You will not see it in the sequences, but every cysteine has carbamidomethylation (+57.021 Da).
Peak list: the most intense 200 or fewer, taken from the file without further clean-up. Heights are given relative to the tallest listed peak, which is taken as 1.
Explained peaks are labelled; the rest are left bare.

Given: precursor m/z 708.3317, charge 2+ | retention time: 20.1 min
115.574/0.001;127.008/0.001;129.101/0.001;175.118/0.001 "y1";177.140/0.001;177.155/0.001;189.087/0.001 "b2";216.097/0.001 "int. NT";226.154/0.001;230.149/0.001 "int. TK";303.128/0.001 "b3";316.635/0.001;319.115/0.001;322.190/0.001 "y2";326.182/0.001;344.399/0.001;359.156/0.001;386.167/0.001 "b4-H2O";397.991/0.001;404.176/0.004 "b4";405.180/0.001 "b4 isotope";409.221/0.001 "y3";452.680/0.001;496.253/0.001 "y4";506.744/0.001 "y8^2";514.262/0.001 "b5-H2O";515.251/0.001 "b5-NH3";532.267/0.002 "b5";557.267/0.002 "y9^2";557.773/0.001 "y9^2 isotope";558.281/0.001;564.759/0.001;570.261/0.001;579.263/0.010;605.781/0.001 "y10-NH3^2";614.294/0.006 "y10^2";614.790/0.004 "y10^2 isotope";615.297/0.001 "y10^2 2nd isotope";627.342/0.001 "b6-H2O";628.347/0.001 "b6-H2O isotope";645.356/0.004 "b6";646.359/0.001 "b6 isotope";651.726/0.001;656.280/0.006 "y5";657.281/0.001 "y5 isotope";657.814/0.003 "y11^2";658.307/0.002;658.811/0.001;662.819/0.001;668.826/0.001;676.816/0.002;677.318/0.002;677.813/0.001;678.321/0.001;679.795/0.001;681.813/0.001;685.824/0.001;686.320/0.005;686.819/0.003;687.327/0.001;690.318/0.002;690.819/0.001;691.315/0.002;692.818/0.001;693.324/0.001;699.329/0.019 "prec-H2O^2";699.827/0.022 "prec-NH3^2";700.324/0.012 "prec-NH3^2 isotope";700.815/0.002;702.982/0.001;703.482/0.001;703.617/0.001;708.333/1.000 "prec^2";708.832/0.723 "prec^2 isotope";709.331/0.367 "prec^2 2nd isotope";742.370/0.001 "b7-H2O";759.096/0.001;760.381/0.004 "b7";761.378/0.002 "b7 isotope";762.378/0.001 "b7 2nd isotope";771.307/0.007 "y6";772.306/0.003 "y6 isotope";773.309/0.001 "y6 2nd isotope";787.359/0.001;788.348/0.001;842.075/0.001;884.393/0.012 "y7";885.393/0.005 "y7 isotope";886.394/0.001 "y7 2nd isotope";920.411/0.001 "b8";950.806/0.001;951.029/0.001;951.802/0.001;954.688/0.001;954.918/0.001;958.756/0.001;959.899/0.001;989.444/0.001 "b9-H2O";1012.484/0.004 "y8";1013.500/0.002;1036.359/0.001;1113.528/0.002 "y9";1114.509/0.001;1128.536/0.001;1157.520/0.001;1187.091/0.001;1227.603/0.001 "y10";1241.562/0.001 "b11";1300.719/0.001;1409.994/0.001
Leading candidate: TSNTKLDCSSFR
Est. probability: 99%
PTMs: only the fixed ones; Elemental formula: C57H94N18O22S; Bonds covered: 11 of 11

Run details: Experimental condition: run type: standard. The fragmentation method was HCD. Sample: chemically synthesised peptides.